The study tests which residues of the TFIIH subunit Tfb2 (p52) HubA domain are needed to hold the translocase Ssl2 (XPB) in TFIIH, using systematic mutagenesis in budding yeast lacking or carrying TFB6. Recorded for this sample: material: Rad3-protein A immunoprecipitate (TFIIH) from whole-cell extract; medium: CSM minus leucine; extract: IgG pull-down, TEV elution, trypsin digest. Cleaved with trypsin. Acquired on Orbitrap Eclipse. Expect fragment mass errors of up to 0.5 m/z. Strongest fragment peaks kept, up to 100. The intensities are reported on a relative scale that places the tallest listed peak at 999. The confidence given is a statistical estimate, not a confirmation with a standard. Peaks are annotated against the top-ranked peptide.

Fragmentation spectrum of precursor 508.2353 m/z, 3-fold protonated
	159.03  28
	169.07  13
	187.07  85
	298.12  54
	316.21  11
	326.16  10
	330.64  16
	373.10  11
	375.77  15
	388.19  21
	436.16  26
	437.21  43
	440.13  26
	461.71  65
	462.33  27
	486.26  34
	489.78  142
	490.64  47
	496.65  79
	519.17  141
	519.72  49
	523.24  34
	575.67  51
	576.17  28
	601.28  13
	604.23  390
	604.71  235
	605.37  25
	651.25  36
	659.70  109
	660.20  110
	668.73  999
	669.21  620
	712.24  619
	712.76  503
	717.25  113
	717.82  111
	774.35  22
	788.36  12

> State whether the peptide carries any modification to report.
No, there is none to report.

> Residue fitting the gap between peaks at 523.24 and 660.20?
Taking the difference yields 136.96, in agreement with histidine (H), residue mass 137.06.

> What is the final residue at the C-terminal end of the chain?
Residue: arginine (R).

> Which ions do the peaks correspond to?
523.24 [y4], 660.20 [y5], 388.19 [y6++], 461.71 [y7++], 519.17 [y8++], 575.67 [y9++], 604.23 [y10++], 668.73 [y11++], 712.24 [y12++], 187.07 [b2], 486.26 [b5], 601.28 [b6], 659.70 [y11-H2O++], 298.12 [b3-H2O], 159.03 [a2]

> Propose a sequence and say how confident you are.
#1 VSEGIDFDHQYGR - 99%

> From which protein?
General transcription and DNA repair factor IIH helicase subunit XPD/RAD3 (RAD3, P06839), residues 606 to 618.

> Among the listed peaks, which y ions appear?
y4, y5, y6, y7, y8, y9, y10, y11 and y12.